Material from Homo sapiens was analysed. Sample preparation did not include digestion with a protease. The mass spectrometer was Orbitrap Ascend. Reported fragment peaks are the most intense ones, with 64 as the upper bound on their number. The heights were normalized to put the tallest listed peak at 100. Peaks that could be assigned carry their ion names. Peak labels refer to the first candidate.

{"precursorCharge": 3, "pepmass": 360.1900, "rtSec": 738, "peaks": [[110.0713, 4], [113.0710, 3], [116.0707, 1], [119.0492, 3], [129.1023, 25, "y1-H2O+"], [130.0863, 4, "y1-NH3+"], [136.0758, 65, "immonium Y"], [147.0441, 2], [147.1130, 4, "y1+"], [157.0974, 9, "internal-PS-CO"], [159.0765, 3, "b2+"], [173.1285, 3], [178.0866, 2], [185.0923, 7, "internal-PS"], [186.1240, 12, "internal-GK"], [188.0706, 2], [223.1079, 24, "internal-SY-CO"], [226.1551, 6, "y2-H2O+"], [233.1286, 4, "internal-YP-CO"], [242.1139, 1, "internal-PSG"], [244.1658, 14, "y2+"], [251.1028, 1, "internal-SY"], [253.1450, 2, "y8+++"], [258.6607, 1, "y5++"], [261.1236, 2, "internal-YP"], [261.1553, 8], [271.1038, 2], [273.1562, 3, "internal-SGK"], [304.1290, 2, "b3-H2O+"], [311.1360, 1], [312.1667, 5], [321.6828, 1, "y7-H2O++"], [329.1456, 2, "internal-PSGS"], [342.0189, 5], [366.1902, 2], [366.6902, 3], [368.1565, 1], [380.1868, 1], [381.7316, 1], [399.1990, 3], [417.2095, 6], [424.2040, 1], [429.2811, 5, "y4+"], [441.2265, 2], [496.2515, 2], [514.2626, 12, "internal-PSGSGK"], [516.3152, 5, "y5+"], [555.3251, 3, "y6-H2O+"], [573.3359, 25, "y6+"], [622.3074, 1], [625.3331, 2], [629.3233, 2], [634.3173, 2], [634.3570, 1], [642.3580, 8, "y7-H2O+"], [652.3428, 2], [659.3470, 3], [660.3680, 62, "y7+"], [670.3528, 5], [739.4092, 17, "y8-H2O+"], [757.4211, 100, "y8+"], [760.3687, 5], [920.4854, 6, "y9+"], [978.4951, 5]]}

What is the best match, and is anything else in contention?
ASYPSGSGKPK
Chance of being right: 99%